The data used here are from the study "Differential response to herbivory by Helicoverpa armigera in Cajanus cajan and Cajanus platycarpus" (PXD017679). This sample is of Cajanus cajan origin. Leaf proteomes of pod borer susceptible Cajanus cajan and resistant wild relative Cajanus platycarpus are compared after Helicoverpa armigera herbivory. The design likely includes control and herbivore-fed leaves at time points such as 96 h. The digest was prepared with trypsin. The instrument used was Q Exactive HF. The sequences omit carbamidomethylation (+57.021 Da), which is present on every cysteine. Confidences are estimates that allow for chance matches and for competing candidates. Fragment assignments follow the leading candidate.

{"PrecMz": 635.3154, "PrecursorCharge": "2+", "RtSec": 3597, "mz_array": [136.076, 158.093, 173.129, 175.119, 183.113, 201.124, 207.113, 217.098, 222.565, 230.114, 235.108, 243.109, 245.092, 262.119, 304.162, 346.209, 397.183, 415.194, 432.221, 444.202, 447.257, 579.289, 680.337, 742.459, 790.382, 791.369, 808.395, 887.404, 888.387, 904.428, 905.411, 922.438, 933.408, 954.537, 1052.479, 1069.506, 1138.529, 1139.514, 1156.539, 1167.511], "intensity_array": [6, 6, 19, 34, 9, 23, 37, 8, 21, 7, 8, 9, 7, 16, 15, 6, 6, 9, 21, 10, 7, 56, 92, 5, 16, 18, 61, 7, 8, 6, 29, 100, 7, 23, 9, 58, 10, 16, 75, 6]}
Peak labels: {"y1 +R": 175.12, "y2 +E": 304.16, "y3 +Q": 432.22, "y4 +F": 579.29, "y5 +T": 680.34, "y6 +Q": 808.40, "y7 +N": 922.44, "y8 +F": 1069.51, "y9 +S": 1156.54, "b2 +IS": 201.12, "y1-NH3": 158.09, "y3-NH3": 415.19, "y6-H2O": 790.38, "y6-NH3": 791.37, "y7-H2O": 904.43, "y7-NH3": 905.41, "y8-NH3": 1052.48, "y9-H2O": 1138.53, "y9-NH3": 1139.51, "b2-H2O": 183.11, "a2": 173.13, "int. SF-CO": 207.11, "int. SF-H2O": 217.10, "int. QT": 230.11, "int. SF": 235.11, "int. NQ": 243.11, "int. FN": 262.12}
Candidate peptides: {"ISFNQTFQER": 0.99}
Molecular formula: C56H84N16O18
Calculated monoisotopic mass: 1268.6149 Da
Mass error: +1.0 ppm